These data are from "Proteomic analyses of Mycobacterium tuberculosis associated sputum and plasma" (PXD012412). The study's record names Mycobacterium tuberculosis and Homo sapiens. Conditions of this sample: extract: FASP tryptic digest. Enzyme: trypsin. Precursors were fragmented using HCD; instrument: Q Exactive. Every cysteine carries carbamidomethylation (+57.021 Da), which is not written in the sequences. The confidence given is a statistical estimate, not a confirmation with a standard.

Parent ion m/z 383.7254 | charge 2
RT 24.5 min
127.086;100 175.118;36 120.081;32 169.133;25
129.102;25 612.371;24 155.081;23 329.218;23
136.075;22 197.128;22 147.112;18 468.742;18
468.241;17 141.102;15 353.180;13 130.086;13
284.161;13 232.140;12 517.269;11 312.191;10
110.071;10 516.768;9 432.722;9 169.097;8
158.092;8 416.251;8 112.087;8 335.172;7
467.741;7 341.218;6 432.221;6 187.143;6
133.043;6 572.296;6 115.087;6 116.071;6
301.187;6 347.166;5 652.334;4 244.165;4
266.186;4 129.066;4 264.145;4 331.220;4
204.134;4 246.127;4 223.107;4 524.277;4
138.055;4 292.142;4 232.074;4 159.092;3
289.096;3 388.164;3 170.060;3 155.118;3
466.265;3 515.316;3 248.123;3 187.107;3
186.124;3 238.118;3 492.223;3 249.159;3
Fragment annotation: 147.112 is y1+ +K; 515.316 is y5+; 612.371 is y6+ +P; 155.081 is b2+ +GP; 353.180 is b4+ +PT; 129.102 is y1-H2O+; 130.086 is y1-NH3+; 249.159 is y5-H2O++; 335.172 is b4-H2O+; 127.086 is a2+; 466.265 is PTGPI internal
Top candidate: GPPTGPIK
P(correct): 0.95
Chemical formula: C35H59N9O10
Monoisotopic mass: 765.4385 Da
Protein match: Titin (TTN, Q8WZ42)
Protein's organism: Homo sapiens
Order not fixed by the main ion series: G1-P2, G5-I7